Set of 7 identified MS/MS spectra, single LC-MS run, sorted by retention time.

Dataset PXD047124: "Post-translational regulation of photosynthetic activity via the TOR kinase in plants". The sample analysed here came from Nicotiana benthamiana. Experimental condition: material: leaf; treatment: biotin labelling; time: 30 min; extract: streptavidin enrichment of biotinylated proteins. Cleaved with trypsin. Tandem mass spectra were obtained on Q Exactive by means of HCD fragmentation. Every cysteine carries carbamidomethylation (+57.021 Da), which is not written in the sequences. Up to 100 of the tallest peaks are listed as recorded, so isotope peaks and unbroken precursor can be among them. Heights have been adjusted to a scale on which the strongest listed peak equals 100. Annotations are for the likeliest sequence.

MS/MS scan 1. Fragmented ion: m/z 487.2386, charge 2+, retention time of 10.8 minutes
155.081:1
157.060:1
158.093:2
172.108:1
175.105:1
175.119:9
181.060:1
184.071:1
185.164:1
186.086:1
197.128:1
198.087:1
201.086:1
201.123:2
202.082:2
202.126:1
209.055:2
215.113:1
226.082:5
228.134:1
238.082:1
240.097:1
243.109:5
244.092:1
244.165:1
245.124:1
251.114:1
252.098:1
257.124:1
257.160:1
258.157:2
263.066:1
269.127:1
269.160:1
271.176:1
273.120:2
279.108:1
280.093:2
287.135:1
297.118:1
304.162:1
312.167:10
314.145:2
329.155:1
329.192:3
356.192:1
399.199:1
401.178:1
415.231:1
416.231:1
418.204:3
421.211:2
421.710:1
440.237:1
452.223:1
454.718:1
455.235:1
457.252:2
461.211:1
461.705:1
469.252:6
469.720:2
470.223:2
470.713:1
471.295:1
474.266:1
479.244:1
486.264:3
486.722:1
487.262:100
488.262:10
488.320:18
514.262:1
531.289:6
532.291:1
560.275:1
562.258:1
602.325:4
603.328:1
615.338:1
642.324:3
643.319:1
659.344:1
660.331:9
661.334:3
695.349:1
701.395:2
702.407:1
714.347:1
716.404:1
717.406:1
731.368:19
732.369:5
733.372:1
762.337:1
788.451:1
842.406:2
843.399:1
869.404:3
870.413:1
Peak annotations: 175.119 y1 +R; 304.162 y2 +E; 418.204 y3 +N; 531.289 y4 +L; 660.331 y5 +E; 731.368 y6 +A; 243.109 b2 +NQ; 314.145 b3 +A; 158.093 y1-NH3; 287.135 y2-NH3; 401.178 y3-NH3; 514.262 y4-NH3; 642.324 y5-H2O; 714.347 y6-NH3; 842.406 y7-NH3; 421.211 y7-H2O^2+; 226.082 b2-NH3; 297.118 b3-NH3; 215.113 a2; 201.086 int AE; 228.134 int LN; 244.092 int NE; 421.710 y7-H2O^2+ 13C; 532.291 y4 13C; 661.334 y5 13C; 732.369 y6 13C; 733.372 y6 13C2
Suggested sequence: NQAELNER [0.99]
Calculated monoisotopic mass: 972.4625 Da
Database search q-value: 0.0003

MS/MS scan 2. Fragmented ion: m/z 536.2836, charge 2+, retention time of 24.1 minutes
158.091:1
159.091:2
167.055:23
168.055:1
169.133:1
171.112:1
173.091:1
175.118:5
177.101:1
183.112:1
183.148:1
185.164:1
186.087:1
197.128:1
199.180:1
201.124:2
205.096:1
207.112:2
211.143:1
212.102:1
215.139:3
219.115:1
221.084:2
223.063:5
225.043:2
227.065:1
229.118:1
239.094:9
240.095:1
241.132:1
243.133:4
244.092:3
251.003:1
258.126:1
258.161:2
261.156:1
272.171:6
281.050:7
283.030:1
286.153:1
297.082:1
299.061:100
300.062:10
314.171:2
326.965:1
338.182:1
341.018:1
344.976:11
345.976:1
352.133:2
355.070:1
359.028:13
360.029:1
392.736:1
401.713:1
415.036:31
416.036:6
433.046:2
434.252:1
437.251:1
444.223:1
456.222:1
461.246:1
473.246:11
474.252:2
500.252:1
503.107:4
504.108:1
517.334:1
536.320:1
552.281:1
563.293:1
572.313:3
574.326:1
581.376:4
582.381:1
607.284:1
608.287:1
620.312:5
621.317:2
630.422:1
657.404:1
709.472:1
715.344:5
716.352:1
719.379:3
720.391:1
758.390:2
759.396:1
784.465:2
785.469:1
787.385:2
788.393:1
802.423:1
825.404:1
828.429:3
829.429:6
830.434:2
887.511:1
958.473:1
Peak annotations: 175.118 y1 +R; 473.246 y5; 572.313 y6 +V; 758.390 y7 +W; 829.429 y8 +A; 958.473 y9 +E; 243.133 b2 +IE; 314.171 b3 +A; 500.252 b4 +W; 158.091 y1-NH3; 456.222 y5-NH3; 215.139 a2; 159.091 immonium W; 474.252 y5 13C; 759.396 y7 13C; 830.434 y8 13C
Suggested sequence: IEAWVPGSGR [0.90]
Calculated monoisotopic mass: 1070.5509 Da
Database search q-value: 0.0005

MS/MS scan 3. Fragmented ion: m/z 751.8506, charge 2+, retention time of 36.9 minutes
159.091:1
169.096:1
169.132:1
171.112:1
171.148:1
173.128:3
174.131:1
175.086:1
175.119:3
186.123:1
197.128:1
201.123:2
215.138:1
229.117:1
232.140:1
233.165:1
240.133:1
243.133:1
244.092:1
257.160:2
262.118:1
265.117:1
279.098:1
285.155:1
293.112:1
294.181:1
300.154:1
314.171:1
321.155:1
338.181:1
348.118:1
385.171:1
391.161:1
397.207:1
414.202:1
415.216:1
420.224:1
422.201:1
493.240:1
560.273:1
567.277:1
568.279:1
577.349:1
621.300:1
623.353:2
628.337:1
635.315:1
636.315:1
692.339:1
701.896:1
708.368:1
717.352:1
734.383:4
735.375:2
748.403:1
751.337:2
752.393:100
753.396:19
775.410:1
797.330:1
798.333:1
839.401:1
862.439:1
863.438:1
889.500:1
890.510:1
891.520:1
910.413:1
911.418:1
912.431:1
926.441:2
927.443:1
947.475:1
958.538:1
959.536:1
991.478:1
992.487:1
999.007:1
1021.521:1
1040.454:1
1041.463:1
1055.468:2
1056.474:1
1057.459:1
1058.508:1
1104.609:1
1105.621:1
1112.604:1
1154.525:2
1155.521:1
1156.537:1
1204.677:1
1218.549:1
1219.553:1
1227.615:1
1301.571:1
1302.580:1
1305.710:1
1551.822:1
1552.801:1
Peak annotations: 175.119 y1 +R; 232.140 y2 +G; 621.300 y5 +ELM(+15.99); 692.339 y6 +A; 839.401 y7 +F; 926.441 y8 +S; 1055.468 y9 +E; 1218.549 y10 +Y; 285.155 b4; 628.337 y6-CH4SO; 775.410 y7-CH4SO; 862.439 y8-CH4SO; 991.478 y9-CH4SO; 257.160 a4; 863.438 y8-CH4SO 13C; 927.443 y8 13C; 992.487 y9-CH4SO 13C; 1056.474 y9 13C; 1219.553 y10 13C
Suggested sequence: GGGLYESFAELM(+15.99)GR [0.90]
Calculated monoisotopic mass: 1501.6871 Da
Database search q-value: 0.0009

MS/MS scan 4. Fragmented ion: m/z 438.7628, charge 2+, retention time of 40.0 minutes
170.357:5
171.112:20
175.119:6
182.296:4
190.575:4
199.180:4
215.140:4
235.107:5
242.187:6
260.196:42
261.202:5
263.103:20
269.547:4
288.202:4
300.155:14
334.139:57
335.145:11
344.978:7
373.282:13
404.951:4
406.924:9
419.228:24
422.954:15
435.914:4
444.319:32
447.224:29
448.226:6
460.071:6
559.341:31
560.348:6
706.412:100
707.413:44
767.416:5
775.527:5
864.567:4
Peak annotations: 260.196 y2 +LK; 373.282 y3 +I; 444.319 y4 +A; 559.341 y5 +D; 706.412 y6 +F; 171.112 b2 +GI; 242.187 y2-H2O; 235.107 int FD-CO; 263.103 int FD; 300.155 int DAI; 334.139 int FDA; 447.224 int IFDA; 261.202 y2 13C; 335.145 int FDA 13C; 448.226 int IFDA 13C; 560.348 y5 13C; 707.413 y6 13C
Suggested sequence: GIFDAILK [0.99]
Calculated monoisotopic mass: 875.5117 Da
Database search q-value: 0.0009

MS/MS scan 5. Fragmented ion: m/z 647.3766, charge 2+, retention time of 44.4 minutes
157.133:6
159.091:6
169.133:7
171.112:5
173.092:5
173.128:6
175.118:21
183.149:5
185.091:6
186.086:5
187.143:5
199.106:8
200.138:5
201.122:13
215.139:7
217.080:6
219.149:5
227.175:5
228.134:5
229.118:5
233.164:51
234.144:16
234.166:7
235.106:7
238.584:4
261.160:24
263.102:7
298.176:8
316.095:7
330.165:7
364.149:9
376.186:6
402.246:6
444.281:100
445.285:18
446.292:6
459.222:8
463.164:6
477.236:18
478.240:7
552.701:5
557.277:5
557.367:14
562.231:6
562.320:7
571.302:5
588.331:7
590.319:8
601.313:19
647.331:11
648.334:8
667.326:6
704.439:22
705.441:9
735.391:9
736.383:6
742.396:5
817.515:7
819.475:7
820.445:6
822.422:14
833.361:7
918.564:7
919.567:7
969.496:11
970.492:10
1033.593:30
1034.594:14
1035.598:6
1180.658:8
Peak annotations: 234.144 y2 +SK; 444.281 y4 +PL; 557.367 y5 +I; 704.439 y6 +F; 817.515 y7 +L; 918.564 y8 +T; 1033.593 y9 +D; 1180.658 y10 +F; 261.160 b2 +IF; 376.186 b3 +D; 477.236 b4 +T; 590.319 b5 +L; 459.222 b4-H2O; 233.164 a2; 562.320 a5; 173.128 int LS-CO; 187.143 int TL-CO; 201.122 int LS; 215.139 int TL; 217.080 int DT; 235.106 int FD-CO; 263.102 int FD; 298.176 int PLS; 330.165 int DTL; 364.149 int FDT; 234.166 a2 13C; 445.285 y4 13C; 446.292 y4 13C2; 478.240 b4 13C; 705.441 y6 13C; 919.567 y8 13C; 1034.594 y9 13C; 1035.598 y9 13C2
Suggested sequence: IFDTLFIPLSK [0.99]
Calculated monoisotopic mass: 1292.7380 Da
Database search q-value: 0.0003

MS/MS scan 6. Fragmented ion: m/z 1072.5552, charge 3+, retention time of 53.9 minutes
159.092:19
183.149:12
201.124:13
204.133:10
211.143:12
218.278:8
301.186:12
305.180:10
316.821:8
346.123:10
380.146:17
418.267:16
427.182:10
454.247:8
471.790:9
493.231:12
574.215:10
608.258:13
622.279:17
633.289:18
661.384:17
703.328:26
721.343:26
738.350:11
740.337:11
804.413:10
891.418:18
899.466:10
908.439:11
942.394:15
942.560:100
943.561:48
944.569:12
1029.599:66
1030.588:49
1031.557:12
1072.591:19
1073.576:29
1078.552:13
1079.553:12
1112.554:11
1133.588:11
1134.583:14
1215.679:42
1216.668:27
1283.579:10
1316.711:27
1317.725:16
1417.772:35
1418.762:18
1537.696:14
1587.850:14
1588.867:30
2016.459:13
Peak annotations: 204.133 y2 +GK; 305.180 y3 +T; 418.267 y4 +L; 661.384 y7 +SGV; 942.560 y10 +PLA; 471.790 y10^2+; 1029.599 y11 +S; 1215.679 y12 +W; 1316.711 y13 +T; 1417.772 y14 +T; 1587.850 y16 +GL; 608.258 b5; 721.343 b6 +L; 1134.583 y22-NH3^2+; 427.182 b4-H2O; 703.328 b6-H2O; 201.124 a2; 183.149 int LP-CO; 211.143 int LP; 346.123 int ESE; 380.146 int SEY; 493.231 int SEYL; 738.350 int PLYSNY; 159.092 immonium W; 943.561 y10 13C; 944.569 y10 13C2; 1317.725 y13 13C
Suggested sequence: VESEYLPLYSNYGIGLTTWSPLASGVLTGK [0.90]
Calculated monoisotopic mass: 3214.6438 Da
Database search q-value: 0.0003

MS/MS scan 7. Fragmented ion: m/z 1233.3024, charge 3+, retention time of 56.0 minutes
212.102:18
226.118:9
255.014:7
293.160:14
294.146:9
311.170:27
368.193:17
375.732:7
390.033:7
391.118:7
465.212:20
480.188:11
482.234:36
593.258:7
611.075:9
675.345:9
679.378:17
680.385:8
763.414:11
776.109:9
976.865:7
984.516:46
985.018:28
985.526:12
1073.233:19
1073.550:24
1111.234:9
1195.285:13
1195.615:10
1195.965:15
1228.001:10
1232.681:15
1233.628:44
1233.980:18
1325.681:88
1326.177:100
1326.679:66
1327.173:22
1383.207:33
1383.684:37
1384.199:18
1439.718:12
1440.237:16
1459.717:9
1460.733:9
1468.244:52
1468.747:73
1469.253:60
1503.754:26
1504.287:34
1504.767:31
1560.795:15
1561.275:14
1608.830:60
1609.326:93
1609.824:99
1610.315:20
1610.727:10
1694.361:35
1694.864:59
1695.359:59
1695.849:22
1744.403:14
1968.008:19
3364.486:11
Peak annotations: 1968.008 y17; 984.516 y17^2+; 1325.681 y23^2+; 1383.207 y24^2+ +D; 1439.718 y25^2+ +I; 1468.244 y26^2+ +G; 1503.754 y27^2+ +A; 1608.830 y29^2+ +PL; 1694.361 y31^2+ +GN; 1195.285 y33^3+ +PV; 212.102 b2 +NP; 311.170 b3 +V; 368.193 b4 +G; 482.234 b5 +N; 763.414 b8 +PLA; 1459.717 y26-NH3^2+; 293.160 b3-H2O; 294.146 b3-NH3; 465.212 b5-NH3; 675.345 b7-NH3; 985.018 y17^2+ 13C; 985.526 y17^2+ 13C2; 1195.615 y33^3+ 13C; 1326.177 y23^2+ 13C; 1326.679 y23^2+ 13C2; 1327.173 y23^2+ 13C3; 1468.747 y26^2+ 13C; 1469.253 y26^2+ 13C2; 1609.326 y29^2+ 13C; 1609.824 y29^2+ 13C2; 1610.315 y29^2+ 13C3; 1694.864 y31^2+ 13C; 1695.359 y31^2+ 13C2; 1695.849 y31^2+ 13C3
Suggested sequence: NPVGNPLAGIDPEEIVDTRPYTNLLSQFITGNSR [0.90]
Calculated monoisotopic mass: 3696.8748 Da
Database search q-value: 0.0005